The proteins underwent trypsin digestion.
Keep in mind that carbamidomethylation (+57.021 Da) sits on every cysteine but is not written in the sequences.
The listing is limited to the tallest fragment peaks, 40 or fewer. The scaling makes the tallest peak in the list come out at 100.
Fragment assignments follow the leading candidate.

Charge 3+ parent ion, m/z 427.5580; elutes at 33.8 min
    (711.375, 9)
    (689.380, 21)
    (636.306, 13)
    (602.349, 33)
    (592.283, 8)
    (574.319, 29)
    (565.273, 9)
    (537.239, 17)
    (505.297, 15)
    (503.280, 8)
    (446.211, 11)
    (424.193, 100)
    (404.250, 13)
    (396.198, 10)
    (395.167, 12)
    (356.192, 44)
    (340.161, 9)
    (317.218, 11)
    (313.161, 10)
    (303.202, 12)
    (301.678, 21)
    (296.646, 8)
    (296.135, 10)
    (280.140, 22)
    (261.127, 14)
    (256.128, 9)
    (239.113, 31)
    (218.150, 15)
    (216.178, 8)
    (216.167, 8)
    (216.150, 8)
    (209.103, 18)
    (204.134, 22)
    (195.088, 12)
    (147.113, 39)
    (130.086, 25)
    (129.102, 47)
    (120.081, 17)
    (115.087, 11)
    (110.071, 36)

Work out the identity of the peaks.
147.113  y1 +K
204.134  y2 +G
317.218  y3 +L
505.297  y5 +ST
602.349  y6 +P
301.678  y6^2+
689.380  y7 +S
239.113  b2 +TH
296.135  b3 +G
424.193  b4 +Q
261.127  b5^2+ +P
592.283  b6 +A
296.646  b6^2+
340.161  b7^2+ +S
129.102  y1-18
130.086  y1-17
396.198  a4
195.088  internal HG
256.128  internal PAS
110.071  H immonium

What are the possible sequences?
THGQPASPSTLGK
Certainty: 99%
Could also be: nothing close

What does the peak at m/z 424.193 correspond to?
m/z 424.193 corresponds to b4, i.e. the first 4 residues (THGQ), charge 1+.

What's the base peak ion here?
m/z 424.193, ion b4, the first 4 residues (THGQ), charge 1+.